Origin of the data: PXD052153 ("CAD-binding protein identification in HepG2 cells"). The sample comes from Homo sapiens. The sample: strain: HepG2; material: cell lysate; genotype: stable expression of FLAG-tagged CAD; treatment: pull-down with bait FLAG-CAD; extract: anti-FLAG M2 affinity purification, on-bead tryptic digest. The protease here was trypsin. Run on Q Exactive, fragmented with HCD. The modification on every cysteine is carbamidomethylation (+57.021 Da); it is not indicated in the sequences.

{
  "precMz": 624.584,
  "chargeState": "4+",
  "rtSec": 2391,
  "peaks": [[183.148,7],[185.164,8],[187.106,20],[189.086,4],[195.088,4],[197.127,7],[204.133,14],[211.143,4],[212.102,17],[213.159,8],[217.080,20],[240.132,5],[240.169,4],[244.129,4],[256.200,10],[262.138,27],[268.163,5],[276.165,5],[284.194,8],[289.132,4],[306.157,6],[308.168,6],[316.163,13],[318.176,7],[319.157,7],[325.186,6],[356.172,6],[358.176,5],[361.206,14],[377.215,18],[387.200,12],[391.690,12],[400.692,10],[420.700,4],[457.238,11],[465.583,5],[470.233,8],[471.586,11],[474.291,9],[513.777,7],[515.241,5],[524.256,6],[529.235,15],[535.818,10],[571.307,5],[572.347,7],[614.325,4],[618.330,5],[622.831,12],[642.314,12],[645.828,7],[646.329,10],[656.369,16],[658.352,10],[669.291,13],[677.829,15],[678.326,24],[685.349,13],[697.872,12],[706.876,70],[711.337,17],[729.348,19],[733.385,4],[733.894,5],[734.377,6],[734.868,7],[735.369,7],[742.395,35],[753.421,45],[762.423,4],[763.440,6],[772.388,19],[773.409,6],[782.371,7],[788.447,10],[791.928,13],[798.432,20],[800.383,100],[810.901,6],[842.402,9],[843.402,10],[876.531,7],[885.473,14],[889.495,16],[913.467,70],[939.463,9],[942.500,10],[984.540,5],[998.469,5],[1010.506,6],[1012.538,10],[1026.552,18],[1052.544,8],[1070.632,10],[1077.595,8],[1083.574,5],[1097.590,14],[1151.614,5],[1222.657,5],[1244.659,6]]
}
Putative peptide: NREELSALVAPAFAHTSQVLVDK
Posterior probability: 99%
Modifications: none
Elemental formula: C110H179N31O35
Calculated mass: 2494.3180 Da
Cleavages seen: 16 of 22
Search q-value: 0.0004
From protein: Multifunctional protein CAD (CAD, P27708)
Protein's organism: Homo sapiens
Observed mass: 2494.307 Da
Cleavage: one end was not made by the enzyme
Residues the ladder does not order: N1-E4, S17-V19, D22-K23
Peak identities: internal-LV-CO (185.164), internal-TS (189.086), internal-LV (213.159), internal-APA (240.132), y2-H2O+ (244.129), y2+ (262.138), internal-VAP (268.163), internal-ALV (284.194), internal-PAF (316.163), b6-H2O++ (356.172), y3+ (361.206), internal-APAF (387.200), b7-H2O++ (391.690), b7++ (400.692), b8++ (457.238), y13+++ (471.586), y4+ (474.291), y9++ (513.777), internal-PAFAH (524.256), b4+ (529.235), a5+ (614.325), y11++ (622.831), b5+ (642.314), y19+++ (656.369), y12++ (658.352), y13-H2O++ (697.872), y13++ (706.876), b6-H2O+ (711.337), b6+ (729.348), y14-H2O++ (733.385), y14++ (742.395), a7+ (772.388), b7-H2O+ (782.371), y7+ (788.447), y15++ (791.928), b7+ (800.383), a8+ (885.473), y8+ (889.495), b8+ (913.467), a9+ (984.540), b9+ (1012.538), y9+ (1026.552), b10+ (1083.574), y10+ (1097.590), y11+ (1244.659)